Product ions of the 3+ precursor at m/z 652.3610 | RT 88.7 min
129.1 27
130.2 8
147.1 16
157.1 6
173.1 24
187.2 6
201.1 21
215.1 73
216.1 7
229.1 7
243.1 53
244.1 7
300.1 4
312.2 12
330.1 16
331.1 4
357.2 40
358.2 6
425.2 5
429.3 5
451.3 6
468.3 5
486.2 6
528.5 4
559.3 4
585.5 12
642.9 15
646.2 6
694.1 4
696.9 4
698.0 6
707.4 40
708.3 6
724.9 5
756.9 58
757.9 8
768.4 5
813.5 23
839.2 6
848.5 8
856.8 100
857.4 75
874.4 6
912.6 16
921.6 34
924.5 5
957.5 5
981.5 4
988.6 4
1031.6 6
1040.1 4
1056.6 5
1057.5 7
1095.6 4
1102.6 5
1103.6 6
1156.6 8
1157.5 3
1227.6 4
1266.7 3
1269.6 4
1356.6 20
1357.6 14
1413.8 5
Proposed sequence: LESLVEDLVN[+0.9840]RSIEPLK
Chance of being right: 0.95
PTMs: deamidation on N10
Formula: C86H147N21O30
Calculated mass: 1954.0623 Da
Bond coverage: 15 of 16
Order taken from the database: N10-R11
Fragment ions:
129.1 y1-H2O
147.1 y1
215.1 a2
243.1 b2
300.1 y5^2+
312.2 b3-H2O
330.1 b3
357.2 y3
358.2 y3 iso1
425.2 b4-H2O
468.3 y4-H2O
486.2 y4
585.5 y10^2+
642.9 y11^2+
707.4 y12^2+
756.9 y13^2+
768.4 b7-H2O
813.5 y14^2+
848.5 b15^2+
856.8 y15^2+
912.6 y16-H2O^2+
921.6 y16^2+
957.5 y8
1056.6 y9
1095.6 b10-H2O
1266.7 y11-H2O
1269.6 b11
1356.6 b12
1357.6 b12 iso1
1413.8 y12

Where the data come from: Proteins were subjected to digestion with trypsin. Instrument and fragmentation method: Orbitrap Fusion, HCD. Fragment m/z values are accurate only to about 0.5.